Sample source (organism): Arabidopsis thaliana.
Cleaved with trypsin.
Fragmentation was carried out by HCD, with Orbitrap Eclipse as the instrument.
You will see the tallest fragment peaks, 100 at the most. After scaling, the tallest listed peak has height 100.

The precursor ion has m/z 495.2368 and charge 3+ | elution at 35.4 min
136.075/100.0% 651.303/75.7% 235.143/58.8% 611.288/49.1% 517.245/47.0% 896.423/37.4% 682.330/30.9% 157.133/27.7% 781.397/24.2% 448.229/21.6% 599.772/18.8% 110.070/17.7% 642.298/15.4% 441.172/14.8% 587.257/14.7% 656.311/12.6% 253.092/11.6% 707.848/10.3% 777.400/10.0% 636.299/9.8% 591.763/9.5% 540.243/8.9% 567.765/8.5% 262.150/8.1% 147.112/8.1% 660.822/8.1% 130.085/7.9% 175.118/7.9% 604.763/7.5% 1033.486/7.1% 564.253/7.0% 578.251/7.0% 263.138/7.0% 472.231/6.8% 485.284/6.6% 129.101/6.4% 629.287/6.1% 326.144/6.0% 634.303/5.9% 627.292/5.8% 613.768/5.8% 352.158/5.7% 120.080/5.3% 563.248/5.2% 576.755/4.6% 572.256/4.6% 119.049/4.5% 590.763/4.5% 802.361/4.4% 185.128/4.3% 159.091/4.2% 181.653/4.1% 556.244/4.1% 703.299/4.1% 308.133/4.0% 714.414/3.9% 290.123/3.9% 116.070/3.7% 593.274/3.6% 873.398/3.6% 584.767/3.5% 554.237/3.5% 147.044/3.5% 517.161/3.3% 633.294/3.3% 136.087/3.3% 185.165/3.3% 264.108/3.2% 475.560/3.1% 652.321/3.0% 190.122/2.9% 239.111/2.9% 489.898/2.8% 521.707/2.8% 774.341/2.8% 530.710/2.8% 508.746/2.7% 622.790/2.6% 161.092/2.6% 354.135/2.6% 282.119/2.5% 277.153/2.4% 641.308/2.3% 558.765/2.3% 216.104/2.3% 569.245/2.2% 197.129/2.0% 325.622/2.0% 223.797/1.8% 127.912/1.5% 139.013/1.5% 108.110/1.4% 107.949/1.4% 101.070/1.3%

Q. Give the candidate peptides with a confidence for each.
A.
1) YVSTHDVAYWSR [very high]

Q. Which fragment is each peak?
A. {"175.12": "y1", "262.15": "y2", "448.23": "y3", "611.29": "y4", "682.33": "y5", "781.40": "y6", "896.42": "y7", "1033.49": "y8", "517.25": "y8^2", "567.77": "y9^2", "660.82": "y11^2", "263.14": "b2", "703.30": "b6", "352.16": "b6^2", "802.36": "b7", "873.40": "b8", "216.10": "y3-NH3^2", "593.27": "y4-H2O", "558.77": "y9-H2O^2", "235.14": "a2", "239.11": "int TH", "253.09": "int HD", "308.13": "int STH-H2O", "326.14": "int STH", "441.17": "int STHD", "110.07": "Imm-H", "136.08": "Imm-Y", "159.09": "Imm-W"}

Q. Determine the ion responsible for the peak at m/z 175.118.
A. At m/z 175.118: y1, corresponding to the last residue (R), charge 1+.

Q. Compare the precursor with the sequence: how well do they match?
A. A theoretical m/z of 495.2370 puts the error at -0.4 ppm.

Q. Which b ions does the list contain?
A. b2, b6, b7 and b8.